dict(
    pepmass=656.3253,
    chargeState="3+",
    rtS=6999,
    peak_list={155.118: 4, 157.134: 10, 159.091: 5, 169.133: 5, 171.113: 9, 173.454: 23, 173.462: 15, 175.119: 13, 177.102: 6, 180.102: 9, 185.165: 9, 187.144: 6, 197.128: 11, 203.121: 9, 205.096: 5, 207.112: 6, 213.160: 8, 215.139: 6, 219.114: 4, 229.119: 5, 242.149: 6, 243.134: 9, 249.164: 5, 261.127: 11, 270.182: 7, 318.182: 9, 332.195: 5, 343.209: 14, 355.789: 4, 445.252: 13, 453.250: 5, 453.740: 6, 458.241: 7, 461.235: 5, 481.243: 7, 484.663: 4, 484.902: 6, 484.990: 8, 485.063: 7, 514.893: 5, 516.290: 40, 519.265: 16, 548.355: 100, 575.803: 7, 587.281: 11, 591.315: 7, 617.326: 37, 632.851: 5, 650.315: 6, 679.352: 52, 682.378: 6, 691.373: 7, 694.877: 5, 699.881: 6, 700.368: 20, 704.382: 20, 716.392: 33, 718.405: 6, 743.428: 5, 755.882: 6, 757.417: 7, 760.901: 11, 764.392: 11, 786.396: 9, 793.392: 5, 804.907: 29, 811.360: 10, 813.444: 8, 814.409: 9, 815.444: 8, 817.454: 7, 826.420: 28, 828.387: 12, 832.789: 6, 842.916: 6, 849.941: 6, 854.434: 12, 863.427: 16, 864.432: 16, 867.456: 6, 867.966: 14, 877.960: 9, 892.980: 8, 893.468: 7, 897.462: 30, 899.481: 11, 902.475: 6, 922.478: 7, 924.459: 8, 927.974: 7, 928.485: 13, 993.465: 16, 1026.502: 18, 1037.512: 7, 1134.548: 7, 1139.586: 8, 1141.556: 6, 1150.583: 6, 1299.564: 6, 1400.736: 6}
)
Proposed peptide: GLNSEQAQIEAFYANVRG, fairly high
Elemental formula: C85H131N25O29 | Monoisotopic mass: 1965.9545 Da | Precursor mass error: -0.2 ppm | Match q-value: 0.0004
Peak identities:
b(2): 171.11
y(4): 445.25
y(5): 516.29
y(6): 679.35
b(8)-NH3: 811.36
y(7): 826.42
b(8): 828.39
y(8): 897.46
y(9): 1026.50
y(10): 1139.59
b(11): 1141.56

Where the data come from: Sample conditions: material: cell lysate; treatment: vehicle (DMSO); time: 4 h. enzyme=trypsin. For these measurements the instrument was Orbitrap Fusion.